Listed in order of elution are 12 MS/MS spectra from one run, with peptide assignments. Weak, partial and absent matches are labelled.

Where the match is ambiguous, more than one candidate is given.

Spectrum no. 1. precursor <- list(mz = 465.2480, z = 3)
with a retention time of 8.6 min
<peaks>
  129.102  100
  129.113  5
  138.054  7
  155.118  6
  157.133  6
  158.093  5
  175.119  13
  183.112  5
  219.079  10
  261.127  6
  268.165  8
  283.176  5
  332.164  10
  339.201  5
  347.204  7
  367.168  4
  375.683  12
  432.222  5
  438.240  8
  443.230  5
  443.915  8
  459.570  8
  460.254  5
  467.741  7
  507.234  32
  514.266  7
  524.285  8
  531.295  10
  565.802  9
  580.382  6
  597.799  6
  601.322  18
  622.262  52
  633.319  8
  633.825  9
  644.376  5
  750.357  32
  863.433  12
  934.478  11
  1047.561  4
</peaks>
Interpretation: no confident match

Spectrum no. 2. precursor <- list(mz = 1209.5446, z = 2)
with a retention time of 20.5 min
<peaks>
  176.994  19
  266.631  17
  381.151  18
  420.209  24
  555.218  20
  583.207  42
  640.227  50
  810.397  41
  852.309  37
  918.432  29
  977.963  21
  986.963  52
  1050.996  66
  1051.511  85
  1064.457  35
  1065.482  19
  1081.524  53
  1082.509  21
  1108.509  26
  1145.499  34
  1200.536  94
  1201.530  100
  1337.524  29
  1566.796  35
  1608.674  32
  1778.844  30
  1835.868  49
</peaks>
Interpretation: SDDGAHGPDEKLDRDNYIQ[+0.9840]GSK (0.95)
Mods: deamidation on Q19
Molecular formula: C99H152N30O41
Precursor mass error: +0.6 ppm
Order not fixed by the main ion series: S1-D2, G4-A5, P8-D9, E10-K11, L12-D13, R14-D15, N16-I18, G20-K22
Assignments: 381.151 DGAH internal | 420.209 y4 | 555.218 b11^2+ | 583.207 b6 | 640.227 b7 | 810.397 y7 | 852.309 b9 | 918.432 y16^2+ | 977.963 y17-H2O^2+ | 986.963 y17^2+ | 1050.996 y19^2+ | 1064.457 b19^2+ | 1081.524 y9 | 1108.509 y20^2+ | 1200.536 precursor-H2O^2+ | 1608.674 b15 | 1778.844 y15 | 1835.868 y16

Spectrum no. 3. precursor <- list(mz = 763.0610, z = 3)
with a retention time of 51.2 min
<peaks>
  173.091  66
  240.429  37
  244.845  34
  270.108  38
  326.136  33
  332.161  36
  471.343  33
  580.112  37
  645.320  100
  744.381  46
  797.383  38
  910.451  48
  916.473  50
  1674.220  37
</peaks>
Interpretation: EHTTLSQIPTYVTAVPNGTEK at M+1 (0.90)
Mods: none
Molecular formula: C100H160N26O35
Order not fixed by the main ion series: E1-Q7, P9-V12, T13-A14, P16-K21
Assignments: 173.091 TA internal | 645.320 y6 | 744.381 y7 | 797.383 b7 | 910.451 b8 | 916.473 y9

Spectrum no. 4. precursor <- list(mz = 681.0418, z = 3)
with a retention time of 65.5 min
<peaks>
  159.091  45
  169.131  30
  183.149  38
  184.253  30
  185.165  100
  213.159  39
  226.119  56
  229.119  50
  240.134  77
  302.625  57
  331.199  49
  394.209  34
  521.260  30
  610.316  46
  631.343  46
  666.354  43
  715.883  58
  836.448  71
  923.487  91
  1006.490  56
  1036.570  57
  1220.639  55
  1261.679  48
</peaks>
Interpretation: VEAPAAAPAPQLSGLQLYSR at M+2 (0.90)
Mods: none
Molecular formula: C91H147N25O28
Order not fixed by the main ion series: V1-E2, A3-A7, P8-A9, P10-Q11, G14-L15, Q16-R20
Assignments: 229.119 b2 | 240.134 APA internal | 610.316 b7 | 631.343 y11^2+ | 666.354 y5 | 836.448 y7 | 923.487 y8 | 1036.570 y9 | 1261.679 y11

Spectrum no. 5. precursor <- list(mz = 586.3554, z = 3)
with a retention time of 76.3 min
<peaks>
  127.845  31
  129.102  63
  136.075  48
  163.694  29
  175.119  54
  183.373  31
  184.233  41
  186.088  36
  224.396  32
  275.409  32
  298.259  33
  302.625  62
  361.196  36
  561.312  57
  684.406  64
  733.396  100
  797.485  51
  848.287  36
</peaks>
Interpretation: AKVASLNILLTATVWR at M+1 (0.90)
Mods: none
Molecular formula: C81H138N22O21
Order not fixed by the main ion series: A1-N7, T11-A12, T13-V14
Assignments: 175.119 y1 | 361.196 y2 | 561.312 y4 | 684.406 b7 | 733.396 y6 | 797.485 b8

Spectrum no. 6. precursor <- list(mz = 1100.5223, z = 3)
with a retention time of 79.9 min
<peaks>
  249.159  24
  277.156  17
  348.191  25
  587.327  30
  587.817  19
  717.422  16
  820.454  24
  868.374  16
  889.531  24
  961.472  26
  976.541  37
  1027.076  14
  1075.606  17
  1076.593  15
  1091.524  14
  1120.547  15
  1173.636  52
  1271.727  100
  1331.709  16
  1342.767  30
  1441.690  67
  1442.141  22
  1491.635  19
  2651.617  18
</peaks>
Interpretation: VDDALYELDSSM[+15.9949]QAGNQNASPPYVLSQIEK at M+1 (0.55); alternatively another sequence or form (0.45)
Assignments: 587.327 y10^2+ | 717.422 y6 | 1076.593 y9 | 1173.636 y10 | 1331.709 y12

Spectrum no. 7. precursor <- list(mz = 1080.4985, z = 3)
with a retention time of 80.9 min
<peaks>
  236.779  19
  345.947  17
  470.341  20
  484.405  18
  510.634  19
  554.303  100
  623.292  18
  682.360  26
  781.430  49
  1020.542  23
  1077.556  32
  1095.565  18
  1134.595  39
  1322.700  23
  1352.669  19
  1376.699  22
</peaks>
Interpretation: MC[+57.0215]GIDPASSYGVYFEIANQGGPAAVQPGPQR at M+2 (0.45); alternatively MC[+57.0215]GIDPASSYGVYFEIAN[+0.9840]QGGPAAVQPGPQR at M+1 (0.10); alternatively another sequence or form (0.45)
The extra dalton could be deamidation or an isotope peak.
Assignments, taking the likeliest candidate: 554.303 y5 | 682.360 y6 | 781.430 y7 | 1134.595 y12 | 1376.699 y14

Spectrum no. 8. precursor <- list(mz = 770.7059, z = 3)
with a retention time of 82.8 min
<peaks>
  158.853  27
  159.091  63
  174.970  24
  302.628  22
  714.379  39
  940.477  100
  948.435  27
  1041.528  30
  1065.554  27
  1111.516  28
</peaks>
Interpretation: QYEQLLC[+57.0215]FWTPEIGSNPAR at M+1 (0.60); alternatively another sequence or form (0.40)
Assignments: 159.091 Imm-W | 714.379 y7 | 940.477 y9 | 1041.528 y10

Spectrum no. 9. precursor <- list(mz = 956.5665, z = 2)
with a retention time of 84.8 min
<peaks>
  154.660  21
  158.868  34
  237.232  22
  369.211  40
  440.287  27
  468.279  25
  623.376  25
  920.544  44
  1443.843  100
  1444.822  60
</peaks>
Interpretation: APSLVPLAEIPTVSLLYK at M+1 (0.60); alternatively another sequence or form (0.40)
Assignments: 369.211 b4 | 440.287 a5 | 468.279 b5 | 623.376 y5 | 920.544 y8 | 1443.843 y13

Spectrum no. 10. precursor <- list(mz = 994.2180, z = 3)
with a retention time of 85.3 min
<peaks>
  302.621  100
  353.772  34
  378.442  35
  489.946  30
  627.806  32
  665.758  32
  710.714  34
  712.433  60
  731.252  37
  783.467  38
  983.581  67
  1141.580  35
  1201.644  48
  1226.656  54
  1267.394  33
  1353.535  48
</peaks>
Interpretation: VIIN[+0.9840]KPIQDLVYEVQNESLAPLDVLR at M+1 (0.35); alternatively VIINKPIQDLVYEVQ[+0.9840]NESLAPLDVLR at M+1 (0.10); alternatively VIINKPIQ[+0.9840]DLVYEVQNESLAPLDVLR at M+1 (0.10); alternatively another sequence or form (0.45)
Assignments, taking the likeliest candidate: 712.433 y6 | 783.467 y7 | 983.581 y9 | 1226.656 y11

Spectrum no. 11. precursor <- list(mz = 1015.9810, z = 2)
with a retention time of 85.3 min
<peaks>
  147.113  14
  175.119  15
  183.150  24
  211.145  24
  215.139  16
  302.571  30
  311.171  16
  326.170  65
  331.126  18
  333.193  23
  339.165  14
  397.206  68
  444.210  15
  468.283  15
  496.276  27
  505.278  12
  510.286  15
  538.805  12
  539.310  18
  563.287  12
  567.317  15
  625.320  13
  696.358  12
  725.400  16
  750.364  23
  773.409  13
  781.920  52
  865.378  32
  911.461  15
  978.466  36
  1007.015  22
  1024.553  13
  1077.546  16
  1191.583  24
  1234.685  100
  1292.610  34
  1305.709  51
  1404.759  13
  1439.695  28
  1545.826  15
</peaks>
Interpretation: LTNDFFTNVLDMNTAWK at M+1 (0.85); alternatively another sequence or form (0.15)
Mods: none
Molecular formula: C92H136N22O28S
Order not fixed by the main ion series: L1-T2, N3-D4, F6-T7, M12-N13, T14-A15
Assignments: 147.113 y1 | 215.139 b2 | 311.171 b3-H2O | 331.126 TND internal | 333.193 y2 | 444.210 b4 | 505.278 y4 | 750.364 y6 | 865.378 y7 | 978.466 y8 | 1077.546 y9 | 1191.583 y10 | 1439.695 y12

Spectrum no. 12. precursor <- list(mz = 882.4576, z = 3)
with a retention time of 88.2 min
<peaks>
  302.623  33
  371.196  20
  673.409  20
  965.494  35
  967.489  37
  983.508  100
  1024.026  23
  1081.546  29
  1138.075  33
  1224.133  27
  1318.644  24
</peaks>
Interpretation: no reliable match

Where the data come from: Sample source (organism): Aspergillus brasiliensis CBS 101740. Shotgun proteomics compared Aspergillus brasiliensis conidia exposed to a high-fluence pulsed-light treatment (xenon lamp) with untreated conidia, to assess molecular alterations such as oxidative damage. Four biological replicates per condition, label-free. Experimental condition: strain: CBS 101740; material: conidia; treatment: untreated control; dose: 0 J/cm2. Proteins were proteolysed with trypsin. Source instrument: Q Exactive HF.